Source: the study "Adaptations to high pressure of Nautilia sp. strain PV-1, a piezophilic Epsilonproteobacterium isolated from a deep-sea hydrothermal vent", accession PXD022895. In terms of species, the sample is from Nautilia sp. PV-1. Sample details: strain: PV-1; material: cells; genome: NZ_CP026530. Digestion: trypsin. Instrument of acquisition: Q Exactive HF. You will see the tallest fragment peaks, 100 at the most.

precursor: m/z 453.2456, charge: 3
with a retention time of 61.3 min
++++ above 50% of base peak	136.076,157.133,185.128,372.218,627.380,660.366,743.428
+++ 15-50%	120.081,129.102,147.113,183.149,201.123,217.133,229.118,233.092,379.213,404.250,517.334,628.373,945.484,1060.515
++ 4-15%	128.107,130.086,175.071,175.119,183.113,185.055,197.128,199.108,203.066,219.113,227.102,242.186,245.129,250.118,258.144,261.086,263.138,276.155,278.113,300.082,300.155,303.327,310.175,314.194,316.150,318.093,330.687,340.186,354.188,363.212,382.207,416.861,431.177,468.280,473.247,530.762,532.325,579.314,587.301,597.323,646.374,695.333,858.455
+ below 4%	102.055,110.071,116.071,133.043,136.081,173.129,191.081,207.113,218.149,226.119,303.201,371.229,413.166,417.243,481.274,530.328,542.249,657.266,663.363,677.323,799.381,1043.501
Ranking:
  LALDSDPELKEK - very high, 99%
PTMs: none
Molecular formula: C59H100N14O22
Precursor error: +1.0 ppm
Intensity explained: 56%
Bonds covered: 10 of 11
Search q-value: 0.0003
From protein: CoB--CoM heterodisulfide reductase subunit B (NAMH_1123, B9LA62)
Peak identities: 743.428 y6; 157.133 a2; 372.218 y6^2+; 185.128 b2; 129.102 y1-H2O; 229.118 internal LD; 1060.515 y9; 201.123 internal LD-CO; 945.484 y8; 517.334 y4; 147.113 y1; 404.250 y3; 227.102 internal PE; 300.082 internal DSD-H2O; 130.086 y1-NH3; 646.374 y5; 199.108 internal PE-CO; 340.186 internal PEL; 597.323 internal PELKE; 203.066 internal DS; 175.071 internal DS-CO; 258.144 y2-H2O; 530.762 y9^2+; 587.301 y10^2+; 363.212 y6-H2O^2+; 242.186 internal LK; 316.150 internal LDS; 300.155 internal ALD; 468.280 internal PELK; 276.155 y2; 318.093 internal DSD; 185.055 internal DS-H2O; 431.177 internal LDSD; 858.455 y7; 473.247 y8^2+; 371.229 internal ELK; 102.055 E immonium